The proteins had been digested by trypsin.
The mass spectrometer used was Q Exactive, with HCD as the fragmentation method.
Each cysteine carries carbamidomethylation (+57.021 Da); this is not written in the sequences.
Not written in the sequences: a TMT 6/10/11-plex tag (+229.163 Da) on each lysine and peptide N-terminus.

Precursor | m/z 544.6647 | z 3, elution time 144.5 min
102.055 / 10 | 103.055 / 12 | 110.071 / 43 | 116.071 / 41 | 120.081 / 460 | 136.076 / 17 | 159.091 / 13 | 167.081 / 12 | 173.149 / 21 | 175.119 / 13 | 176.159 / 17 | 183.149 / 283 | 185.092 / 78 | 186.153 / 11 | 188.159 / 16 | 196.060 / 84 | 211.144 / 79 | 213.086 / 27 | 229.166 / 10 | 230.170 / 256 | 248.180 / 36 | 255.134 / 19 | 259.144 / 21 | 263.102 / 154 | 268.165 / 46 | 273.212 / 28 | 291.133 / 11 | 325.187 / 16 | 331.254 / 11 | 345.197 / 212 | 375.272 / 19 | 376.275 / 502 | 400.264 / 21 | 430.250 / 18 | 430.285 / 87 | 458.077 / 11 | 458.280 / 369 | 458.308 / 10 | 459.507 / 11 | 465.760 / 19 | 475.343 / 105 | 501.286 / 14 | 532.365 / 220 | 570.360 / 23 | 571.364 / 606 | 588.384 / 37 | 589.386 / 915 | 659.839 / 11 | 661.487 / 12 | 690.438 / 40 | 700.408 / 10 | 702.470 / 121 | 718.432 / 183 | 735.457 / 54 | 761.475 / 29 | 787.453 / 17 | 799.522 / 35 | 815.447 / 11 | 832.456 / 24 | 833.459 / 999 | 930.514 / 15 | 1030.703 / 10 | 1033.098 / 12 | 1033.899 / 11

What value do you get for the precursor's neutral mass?
The neutral mass is 1630.972 Da, from (m/z − 1.00728) × 3.

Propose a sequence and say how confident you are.
DLLFDPLGGVK, 0.99

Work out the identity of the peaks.
120.081 is immonium F, 183.149 is internal PL-CO, 185.092 is internal DP-CO, 211.144 is internal PL, 213.086 is internal DP, 230.170 is cleaved tag, 263.102 is internal FD, 268.165 is internal PLG, 325.187 is internal PLGG, 345.197 is b1, 376.275 is y1, 400.264 is y6++, 430.285 is a2, 458.280 is b2, 475.343 is y2, 532.365 is y3, 571.364 is b3, 589.386 is y4, 690.438 is a4, 702.470 is y5, 718.432 is b4, 799.522 is y6, 815.447 is b5-H2O, 833.459 is b5, 930.514 is b6

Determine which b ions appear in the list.
b1, b2, b3, b4, b5 and b6.